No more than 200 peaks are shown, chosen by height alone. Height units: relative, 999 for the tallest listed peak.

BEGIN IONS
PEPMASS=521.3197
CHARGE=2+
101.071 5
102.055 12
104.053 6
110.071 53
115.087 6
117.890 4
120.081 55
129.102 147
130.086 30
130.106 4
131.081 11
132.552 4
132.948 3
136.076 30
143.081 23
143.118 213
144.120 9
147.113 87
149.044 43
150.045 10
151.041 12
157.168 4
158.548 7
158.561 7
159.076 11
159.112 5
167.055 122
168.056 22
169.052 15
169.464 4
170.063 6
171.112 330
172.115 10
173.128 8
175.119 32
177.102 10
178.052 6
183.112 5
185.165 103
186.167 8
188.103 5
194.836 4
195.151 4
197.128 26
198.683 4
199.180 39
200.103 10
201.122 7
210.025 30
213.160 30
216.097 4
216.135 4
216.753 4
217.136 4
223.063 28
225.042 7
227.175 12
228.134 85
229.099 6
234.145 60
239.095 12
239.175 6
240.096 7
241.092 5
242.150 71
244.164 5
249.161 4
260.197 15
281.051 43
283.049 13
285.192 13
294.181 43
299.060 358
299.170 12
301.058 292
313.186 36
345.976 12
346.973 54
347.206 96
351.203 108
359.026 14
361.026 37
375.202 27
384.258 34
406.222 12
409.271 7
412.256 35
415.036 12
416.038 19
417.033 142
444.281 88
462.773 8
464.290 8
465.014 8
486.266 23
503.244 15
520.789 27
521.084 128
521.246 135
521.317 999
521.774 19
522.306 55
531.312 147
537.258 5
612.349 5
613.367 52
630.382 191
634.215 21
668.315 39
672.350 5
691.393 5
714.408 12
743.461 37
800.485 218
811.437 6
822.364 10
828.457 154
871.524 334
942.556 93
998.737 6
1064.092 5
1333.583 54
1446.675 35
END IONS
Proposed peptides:
1. VAAGLVSPSLK - high
Formula: C47H84N12O14; Monoisotopic mass: 1040.6230 Da; Explained intensity: 53%; Bond coverage: 9 of 10; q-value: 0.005; Specificity: one end was not made by the enzyme; Order not shown by the fragments: P8-S9
Annotation: [(115.087, "internal AA-CO"), (129.102, "y1-H2O"), (130.086, "y1-NH3"), (130.106, "y1-H2O iso1"), (143.081, "internal AA"), (143.118, "a2"), (144.120, "a2 iso1"), (147.113, "y1"), (171.112, "b2"), (172.115, "b2 iso1"), (173.128, "internal SL-CO"), (183.112, "internal SL-H2O"), (185.165, "internal LV-CO"), (186.167, "internal LV-CO iso1"), (200.103, "internal AAG"), (201.122, "internal SL"), (213.160, "internal LV"), (242.150, "b3"), (260.197, "y2"), (299.170, "b4"), (313.186, "internal AAGL"), (384.258, "a5"), (412.256, "b5"), (444.281, "y4"), (462.773, "y10-H2O²⁺"), (521.317, "precursor²⁺"), (531.312, "y5"), (630.382, "y6"), (743.461, "y7"), (800.485, "y8"), (871.524, "y9"), (942.556, "y10")]

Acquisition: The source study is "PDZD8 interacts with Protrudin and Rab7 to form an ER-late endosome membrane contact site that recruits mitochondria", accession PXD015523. This one is from Homo sapiens. The sample: strain: HCT116; material: cells; treatment: DSP crosslinking; extract: immunoprecipitation, on-bead tryptic digest. Digestion enzyme: trypsin. Instrument = Q Exactive Plus. Fragment m/z values are singly charged equivalents where a charge could be assigned, and as recorded otherwise.